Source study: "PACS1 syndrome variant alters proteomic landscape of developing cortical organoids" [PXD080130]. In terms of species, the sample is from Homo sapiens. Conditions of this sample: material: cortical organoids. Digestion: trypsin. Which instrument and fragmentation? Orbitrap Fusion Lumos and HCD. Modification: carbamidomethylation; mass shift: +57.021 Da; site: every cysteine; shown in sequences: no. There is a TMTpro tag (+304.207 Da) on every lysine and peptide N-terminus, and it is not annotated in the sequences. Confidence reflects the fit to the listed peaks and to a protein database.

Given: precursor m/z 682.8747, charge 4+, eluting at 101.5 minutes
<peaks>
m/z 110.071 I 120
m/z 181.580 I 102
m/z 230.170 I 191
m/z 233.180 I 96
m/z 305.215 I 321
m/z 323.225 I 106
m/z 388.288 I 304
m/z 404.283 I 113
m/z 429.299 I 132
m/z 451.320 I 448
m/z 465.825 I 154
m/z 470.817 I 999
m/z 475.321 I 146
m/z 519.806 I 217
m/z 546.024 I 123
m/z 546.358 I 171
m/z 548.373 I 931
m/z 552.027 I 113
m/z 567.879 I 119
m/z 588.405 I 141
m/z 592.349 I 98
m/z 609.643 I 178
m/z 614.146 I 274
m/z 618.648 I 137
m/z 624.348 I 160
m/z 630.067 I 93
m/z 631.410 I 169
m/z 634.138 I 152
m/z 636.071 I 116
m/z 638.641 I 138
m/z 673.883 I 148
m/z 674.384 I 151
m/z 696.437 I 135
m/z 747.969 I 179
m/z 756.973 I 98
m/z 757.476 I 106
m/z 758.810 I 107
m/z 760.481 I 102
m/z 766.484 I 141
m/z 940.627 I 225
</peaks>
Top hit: VAIIRT(ph)PPKS(ph)PAT(ph)PK, 99%
PTMs: phosphorylation on T6, phosphorylation on S10 and phosphorylation on T13
Elemental formula: C96[13C]21H204N23[15N]6O37P3
Theoretical neutral mass: 2727.4712 Da
Error: -0.6 ppm
Explained intensity: 48%
Backbone bonds with an ion: 7 of 14
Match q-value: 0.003
Protein match: Microtubule-associated protein 2 (MAP2, P11137)
Protein positions: 1644-1658
Organism: Homo sapiens
Order not fixed by the main ion series: I4-R5, P7-T13
Fragment matches: cleaved tag (305.22) | b1 (404.28) | b5(2+) (429.30) | y1 (451.32) | b6-H3PO4(2+) (470.82) | b2 (475.32) | b6(2+) (519.81) | y2 (548.37) | b3 (588.41) | y3-H3PO4 (631.41) | b6-H3PO4 (940.63)